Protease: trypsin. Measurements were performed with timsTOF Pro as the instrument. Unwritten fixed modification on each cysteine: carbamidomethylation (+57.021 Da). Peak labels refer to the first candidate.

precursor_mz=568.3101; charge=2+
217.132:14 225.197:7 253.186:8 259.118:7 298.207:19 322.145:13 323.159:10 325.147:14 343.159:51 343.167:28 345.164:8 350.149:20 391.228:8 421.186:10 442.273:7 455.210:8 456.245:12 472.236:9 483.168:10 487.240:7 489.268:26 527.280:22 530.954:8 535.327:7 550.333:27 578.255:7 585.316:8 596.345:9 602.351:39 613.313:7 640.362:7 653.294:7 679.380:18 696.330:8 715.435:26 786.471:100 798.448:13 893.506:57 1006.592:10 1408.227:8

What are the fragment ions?
489.268 = y_4; 602.351 = y_5 +I; 715.435 = y_6 +I; 786.471 = y_7 +A; 350.149 = b_2 +YW; 421.186 = b_3 +A; 472.236 = y_4-NH3; 343.159 = internal IND; 456.245 = internal IIND

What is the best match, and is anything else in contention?
YWAIINDLK (0.99)

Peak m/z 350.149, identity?
You are looking at b_2 at m/z 350.149, which corresponds to the first 2 residues (YW), charge 1+.

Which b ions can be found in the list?
b2 and b3.

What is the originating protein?
Type I keratin S8 (S8, Q90W73, Oncorhynchus mykiss), residues 160 to 168; number of other genes with the same peptide: 6.

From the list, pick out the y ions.
y4, y5, y6 and y7.